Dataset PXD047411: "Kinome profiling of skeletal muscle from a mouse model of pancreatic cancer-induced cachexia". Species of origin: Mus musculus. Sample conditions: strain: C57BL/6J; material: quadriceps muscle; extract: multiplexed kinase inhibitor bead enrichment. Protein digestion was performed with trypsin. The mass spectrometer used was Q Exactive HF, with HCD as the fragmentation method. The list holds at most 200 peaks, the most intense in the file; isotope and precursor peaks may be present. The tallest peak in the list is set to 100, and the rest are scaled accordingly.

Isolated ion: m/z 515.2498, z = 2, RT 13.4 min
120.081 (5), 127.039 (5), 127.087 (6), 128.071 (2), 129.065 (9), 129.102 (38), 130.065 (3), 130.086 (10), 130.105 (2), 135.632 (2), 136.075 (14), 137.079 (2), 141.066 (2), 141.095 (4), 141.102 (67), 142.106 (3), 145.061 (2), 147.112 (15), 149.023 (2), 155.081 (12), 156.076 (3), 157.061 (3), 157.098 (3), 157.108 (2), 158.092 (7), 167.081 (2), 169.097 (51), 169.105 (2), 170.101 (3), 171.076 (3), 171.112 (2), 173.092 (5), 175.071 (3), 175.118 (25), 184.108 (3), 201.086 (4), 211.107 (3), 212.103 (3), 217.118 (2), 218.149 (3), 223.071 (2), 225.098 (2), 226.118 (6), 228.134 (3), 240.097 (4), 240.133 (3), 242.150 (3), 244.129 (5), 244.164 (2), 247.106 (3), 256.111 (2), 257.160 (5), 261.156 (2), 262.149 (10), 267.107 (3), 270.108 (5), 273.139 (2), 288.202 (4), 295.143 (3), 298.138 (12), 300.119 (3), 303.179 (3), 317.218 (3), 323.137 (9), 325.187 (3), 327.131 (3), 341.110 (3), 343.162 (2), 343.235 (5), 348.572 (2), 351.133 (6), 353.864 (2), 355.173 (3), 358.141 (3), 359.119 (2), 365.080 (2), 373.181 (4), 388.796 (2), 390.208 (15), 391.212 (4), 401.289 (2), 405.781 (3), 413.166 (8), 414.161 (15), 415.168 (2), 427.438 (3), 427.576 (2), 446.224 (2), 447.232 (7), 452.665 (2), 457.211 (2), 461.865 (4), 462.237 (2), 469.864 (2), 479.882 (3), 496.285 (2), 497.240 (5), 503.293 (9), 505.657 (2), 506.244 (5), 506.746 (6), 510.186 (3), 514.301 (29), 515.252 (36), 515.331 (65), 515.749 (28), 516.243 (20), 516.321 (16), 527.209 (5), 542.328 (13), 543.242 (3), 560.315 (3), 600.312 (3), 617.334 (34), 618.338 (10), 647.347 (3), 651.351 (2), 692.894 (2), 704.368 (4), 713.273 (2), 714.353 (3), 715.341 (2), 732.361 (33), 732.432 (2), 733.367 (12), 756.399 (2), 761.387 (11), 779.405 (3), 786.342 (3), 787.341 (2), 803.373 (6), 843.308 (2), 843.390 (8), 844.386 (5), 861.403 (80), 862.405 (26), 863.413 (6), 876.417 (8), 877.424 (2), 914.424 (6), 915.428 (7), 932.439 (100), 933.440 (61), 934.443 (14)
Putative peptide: PAEDNIQSR
ID confidence: near certain, 99%
Mods: none
Molecular formula: C41H68N14O17
Monoisotopic mass: 1028.4887 Da
Mass error: -3.5 ppm
Explained intensity: 57%
Bond coverage: 8 of 8
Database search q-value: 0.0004
Measured neutral mass: 1028.485 Da
Termini: one end was not made by the enzyme
Annotation: a2 (141.102); a2 M+1 (142.106); y1-H2O (157.108); y1-NH3 (158.092); b2 (169.097); b2 M+1 (170.101); int(AE-CO) (173.092); y1 (175.118); int(AE) (201.086); int(NI) (228.134); int(IQ) (242.150); y2 (262.149); b3 (298.138); int(EDN-H2O) (341.110); int(DNI) (343.162); int(EDN) (359.119); y3-NH3 (373.181); y3 (390.208); y3 M+1 (391.212); b4 (413.166); y4 (503.293); precursor-H2O++ (506.244); precursor-H2O++ M+1 (506.746); b5-NH3 (510.186); precursor++ (515.252); precursor++ M+1 (515.749); b5 (527.209); y5-NH3 (600.312); y5 (617.334); y5 M+1 (618.338); y6-H2O (714.353); y6-NH3 (715.341); y6 (732.361); y6 M+1 (733.367); y7-H2O (843.390); y7 (861.403); y7 M+1 (862.405); y7 M+2 (863.413); y8-H2O (914.424); y8 (932.439); y8 M+1 (933.440); y8 M+2 (934.443)